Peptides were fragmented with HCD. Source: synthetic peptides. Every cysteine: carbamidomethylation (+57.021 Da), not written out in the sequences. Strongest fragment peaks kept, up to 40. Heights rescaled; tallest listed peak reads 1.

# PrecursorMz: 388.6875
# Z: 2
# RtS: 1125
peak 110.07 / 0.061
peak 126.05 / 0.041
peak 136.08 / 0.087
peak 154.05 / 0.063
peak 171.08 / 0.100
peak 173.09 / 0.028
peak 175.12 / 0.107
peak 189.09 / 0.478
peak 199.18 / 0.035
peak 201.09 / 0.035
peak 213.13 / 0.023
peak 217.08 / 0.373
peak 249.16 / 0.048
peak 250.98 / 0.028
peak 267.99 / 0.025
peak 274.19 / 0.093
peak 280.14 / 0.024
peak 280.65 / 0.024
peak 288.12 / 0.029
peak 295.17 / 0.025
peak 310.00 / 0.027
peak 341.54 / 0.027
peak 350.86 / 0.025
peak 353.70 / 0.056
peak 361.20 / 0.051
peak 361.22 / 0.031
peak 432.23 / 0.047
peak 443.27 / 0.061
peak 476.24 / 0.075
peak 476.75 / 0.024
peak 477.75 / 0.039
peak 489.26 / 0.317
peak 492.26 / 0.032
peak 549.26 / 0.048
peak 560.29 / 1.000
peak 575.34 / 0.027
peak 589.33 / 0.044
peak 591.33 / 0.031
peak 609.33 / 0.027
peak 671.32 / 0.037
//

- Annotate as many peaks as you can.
  175.12 -> y1, 361.20 -> y2, 432.23 -> y3, 489.26 -> y4, 560.29 -> y5, 280.65 -> y5²⁺, 217.08 -> b2, 288.12 -> b3, 671.32 -> y6-H2O, 189.09 -> a2, 173.09 -> int(EA-CO), 201.09 -> int(EA)

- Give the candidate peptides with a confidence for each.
  SEAGAWR (confidence 98%)

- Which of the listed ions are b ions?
  b2 and b3.

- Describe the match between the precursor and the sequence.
  The deviation from the calculated m/z of 388.6879 is -1.1 ppm.

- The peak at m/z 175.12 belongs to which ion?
  You are looking at y1 at m/z 175.12, which corresponds to the last residue (R), charge 1+.